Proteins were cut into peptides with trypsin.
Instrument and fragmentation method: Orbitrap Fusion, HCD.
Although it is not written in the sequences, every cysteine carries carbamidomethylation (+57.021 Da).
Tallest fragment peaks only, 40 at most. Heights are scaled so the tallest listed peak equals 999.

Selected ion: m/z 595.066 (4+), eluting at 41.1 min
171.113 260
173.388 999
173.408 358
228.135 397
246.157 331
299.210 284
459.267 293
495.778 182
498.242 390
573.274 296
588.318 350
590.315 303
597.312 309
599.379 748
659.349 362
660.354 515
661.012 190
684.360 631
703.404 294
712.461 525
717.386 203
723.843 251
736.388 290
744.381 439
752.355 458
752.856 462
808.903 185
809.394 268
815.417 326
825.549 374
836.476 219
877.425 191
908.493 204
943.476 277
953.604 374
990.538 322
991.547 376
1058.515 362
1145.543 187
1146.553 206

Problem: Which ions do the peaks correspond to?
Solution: {"b2": 171.113, "b3": 228.135, "y2": 246.157, "y4": 498.242, "y11(2+)": 573.274, "y5": 597.312, "y20(3+)": 684.360, "y21(3+)": 717.386, "y14(2+)": 723.843, "y22(3+)": 736.388, "y6": 744.381, "y15(2+)": 752.355, "y15(2+) isotope": 752.856, "y16(2+)": 808.903, "y7": 815.417, "y17(2+)": 877.425, "y9": 943.476, "y10": 1058.515, "y11": 1145.543, "y11 isotope": 1146.553}

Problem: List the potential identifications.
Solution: GLGVALLHLGPGFSN[+0.9840]GAAFVHDAR
Probability correct: 0.98